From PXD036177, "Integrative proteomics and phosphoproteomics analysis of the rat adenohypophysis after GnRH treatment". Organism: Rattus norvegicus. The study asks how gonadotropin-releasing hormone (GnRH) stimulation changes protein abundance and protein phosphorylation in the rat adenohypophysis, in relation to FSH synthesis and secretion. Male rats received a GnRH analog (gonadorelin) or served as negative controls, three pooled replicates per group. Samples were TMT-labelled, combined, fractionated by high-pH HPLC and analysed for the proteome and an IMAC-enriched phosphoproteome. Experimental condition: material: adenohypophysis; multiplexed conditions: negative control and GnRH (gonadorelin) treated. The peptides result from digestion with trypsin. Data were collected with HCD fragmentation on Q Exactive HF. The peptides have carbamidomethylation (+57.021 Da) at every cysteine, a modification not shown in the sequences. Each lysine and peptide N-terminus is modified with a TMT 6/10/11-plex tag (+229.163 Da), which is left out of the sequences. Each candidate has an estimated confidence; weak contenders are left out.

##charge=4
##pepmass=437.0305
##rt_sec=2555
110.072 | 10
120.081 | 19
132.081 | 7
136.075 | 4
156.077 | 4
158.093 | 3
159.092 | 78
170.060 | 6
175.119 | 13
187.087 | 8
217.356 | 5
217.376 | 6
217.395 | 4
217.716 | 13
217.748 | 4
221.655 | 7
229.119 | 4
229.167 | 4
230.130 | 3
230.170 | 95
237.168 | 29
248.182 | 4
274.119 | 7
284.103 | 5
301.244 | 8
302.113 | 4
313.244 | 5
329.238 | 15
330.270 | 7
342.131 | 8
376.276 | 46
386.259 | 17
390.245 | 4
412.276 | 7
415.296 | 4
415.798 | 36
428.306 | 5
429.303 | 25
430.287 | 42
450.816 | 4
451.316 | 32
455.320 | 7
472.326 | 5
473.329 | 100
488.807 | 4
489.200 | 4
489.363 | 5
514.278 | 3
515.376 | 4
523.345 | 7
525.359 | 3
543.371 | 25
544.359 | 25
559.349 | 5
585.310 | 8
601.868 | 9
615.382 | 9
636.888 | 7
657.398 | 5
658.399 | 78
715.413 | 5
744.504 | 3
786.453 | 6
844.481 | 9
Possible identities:
* VTLDWAKPK: high
PTMs: only the fixed ones
Theoretical neutral mass: 1744.0856 Da
Mass error: +4.2 ppm
Matched intensity: 74%
Backbone bonds with an ion: 8 of 8
Precursor neutral mass: 1744.093 Da
Fragment assignments:
* 376.276 = y1
* 473.329 = y2
* 237.168 = y2++
* 415.798 = y3++
* 451.316 = y4++
* 544.359 = y5++
* 601.868 = y6++
* 329.238 = b1
* 430.287 = b2
* 543.371 = b3
* 658.399 = b4
* 844.481 = b5
* 636.888 = b7++
* 455.320 = y2-H2O
* 412.276 = b2-H2O
* 525.359 = b3-H2O
* 301.244 = a1
* 515.376 = a3
* 229.119 = LD internal
* 274.119 = DW-CO internal
* 302.113 = DW internal
* 429.303 = AK internal
* 615.382 = WAK internal
* 159.092 = immonium W
* 230.170 = cleaved tag